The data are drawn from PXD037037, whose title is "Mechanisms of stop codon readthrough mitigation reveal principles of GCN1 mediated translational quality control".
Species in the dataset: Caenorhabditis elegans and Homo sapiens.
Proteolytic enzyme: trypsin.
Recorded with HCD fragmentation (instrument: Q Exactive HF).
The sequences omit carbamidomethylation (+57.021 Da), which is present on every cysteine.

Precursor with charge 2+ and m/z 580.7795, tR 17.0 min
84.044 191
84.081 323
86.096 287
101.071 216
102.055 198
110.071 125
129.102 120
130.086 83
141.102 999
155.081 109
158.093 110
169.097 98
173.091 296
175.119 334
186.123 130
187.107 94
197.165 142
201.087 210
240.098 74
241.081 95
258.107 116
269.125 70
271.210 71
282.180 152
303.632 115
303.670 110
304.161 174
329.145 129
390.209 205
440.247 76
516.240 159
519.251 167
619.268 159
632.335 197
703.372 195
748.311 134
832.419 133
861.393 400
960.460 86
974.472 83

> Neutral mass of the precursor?
From (m/z − 1.00728) × 2 we get 1159.544 Da.

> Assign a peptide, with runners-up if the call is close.
AEQEALESQR, very strong

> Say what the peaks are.
immonium E-H2O 84.044, immonium L/I 86.096, immonium Q 101.071, immonium E 102.055, y1-NH3 158.093, a2 173.091, y1 175.119, b2 201.087, b3 329.145, y3 390.209, y4 519.251, y5 632.335, y6 703.372, y7 832.419

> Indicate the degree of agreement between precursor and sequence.
From the calculated m/z, 580.7807, an error of -2.1 ppm follows.

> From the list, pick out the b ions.
b2 and b3.

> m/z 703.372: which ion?
The ion y6 gives the peak at m/z 703.372; it corresponds to the last 6 residues (ALESQR), charge 1+.

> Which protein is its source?
Centrosome-associated protein 350 (CEP350, Q5VT06, Homo sapiens), residues 1387 to 1396.